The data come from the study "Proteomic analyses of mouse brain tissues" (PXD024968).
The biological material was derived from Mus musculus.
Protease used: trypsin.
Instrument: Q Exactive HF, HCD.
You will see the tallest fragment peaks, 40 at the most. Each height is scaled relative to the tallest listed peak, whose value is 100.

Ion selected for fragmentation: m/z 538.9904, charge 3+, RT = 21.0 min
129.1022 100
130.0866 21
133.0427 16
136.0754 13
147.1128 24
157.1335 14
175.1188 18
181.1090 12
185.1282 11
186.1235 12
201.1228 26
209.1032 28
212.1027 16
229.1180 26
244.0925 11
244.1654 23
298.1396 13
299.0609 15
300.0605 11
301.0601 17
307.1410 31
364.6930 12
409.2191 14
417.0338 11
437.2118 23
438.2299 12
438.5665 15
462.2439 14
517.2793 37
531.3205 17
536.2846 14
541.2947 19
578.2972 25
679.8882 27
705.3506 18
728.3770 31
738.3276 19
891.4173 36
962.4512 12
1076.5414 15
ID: KKPEAPPVKVPEAPK
Confidence in the match: 90%
Modified residues: none
Formula: C75H127N19O20
Calculated mass: 1613.9505 Da
Precursor mass error: -0.7 ppm
Explained intensity: 29%
Backbone bonds with an ion: 5 of 14
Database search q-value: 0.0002
Protein: Titin (Ttn, A2ASS6)
Measured neutral mass: 1613.949 Da
Peak identities:
mz,ion
147.1128,y1 +K
244.1654,y2 +P
541.2947,y5 +PEA
531.3205,y10^2+
679.8882,y13^2+ +PEA
129.1022,b2^2+ +KK
130.0866,y1-17
298.1396,int(PEA)
Further peaks fit a co-eluting peptide: VEAHVYGKPNPIC(+57.02)K (3+, m/z 537.95): b2 229.1180, y2 307.1410, b4 437.2118, y4 517.2793, b5 536.2846, y6 728.3770